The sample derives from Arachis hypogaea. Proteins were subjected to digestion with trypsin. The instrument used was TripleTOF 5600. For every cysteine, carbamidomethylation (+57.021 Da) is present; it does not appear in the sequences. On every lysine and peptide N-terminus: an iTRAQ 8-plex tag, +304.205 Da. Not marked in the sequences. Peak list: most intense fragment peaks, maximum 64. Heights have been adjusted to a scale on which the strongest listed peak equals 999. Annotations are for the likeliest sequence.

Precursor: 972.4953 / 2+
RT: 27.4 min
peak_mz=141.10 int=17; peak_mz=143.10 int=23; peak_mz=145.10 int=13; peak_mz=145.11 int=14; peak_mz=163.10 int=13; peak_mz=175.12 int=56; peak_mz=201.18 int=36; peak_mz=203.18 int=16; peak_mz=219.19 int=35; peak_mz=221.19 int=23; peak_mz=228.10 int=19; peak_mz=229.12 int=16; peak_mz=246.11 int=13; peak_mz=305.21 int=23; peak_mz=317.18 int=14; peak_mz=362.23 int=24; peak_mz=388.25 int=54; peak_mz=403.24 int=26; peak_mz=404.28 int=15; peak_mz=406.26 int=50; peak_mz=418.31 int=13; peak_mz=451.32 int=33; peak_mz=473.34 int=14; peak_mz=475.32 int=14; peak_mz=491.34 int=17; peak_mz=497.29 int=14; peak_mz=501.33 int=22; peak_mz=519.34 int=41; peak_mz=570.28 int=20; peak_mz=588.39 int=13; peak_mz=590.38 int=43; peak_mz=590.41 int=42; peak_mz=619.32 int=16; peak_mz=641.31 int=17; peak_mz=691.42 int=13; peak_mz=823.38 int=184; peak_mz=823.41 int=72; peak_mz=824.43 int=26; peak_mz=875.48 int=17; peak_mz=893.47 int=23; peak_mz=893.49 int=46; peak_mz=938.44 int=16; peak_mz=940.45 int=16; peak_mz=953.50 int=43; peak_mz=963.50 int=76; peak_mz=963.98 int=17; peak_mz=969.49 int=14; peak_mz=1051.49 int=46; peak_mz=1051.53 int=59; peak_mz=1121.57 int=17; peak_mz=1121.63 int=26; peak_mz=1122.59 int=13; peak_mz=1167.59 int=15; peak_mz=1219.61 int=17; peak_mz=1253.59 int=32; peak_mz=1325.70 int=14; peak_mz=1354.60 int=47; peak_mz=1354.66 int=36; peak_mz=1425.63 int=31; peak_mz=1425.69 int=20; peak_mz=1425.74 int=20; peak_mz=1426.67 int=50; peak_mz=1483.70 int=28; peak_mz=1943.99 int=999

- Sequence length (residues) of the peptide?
  15 residues.

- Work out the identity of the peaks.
  1943.99 [precursor]; 823.38 [y7]; 963.50 [precursor-H2O++]; 175.12 [y1]; 406.26 [b1]; 1354.60 [y12]; 893.49 [b6]; 1051.49 [y9]; 590.38 [b3]; 519.34 [b2]; 1253.59 [y11]; 1425.63 [y13]; 403.24 [y3]; 501.33 [b2-H2O]; 963.98 [precursor-NH3++]; 875.48 [b6-H2O]; 619.32 [y5]; 938.44 [y8]; 1325.70 [b10]; 691.42 [b4]

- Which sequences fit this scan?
  TLATSDLDGFSEVER (confidence 0.99)

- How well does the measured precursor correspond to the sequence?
  From the calculated m/z, 972.4968, an error of -1.5 ppm follows.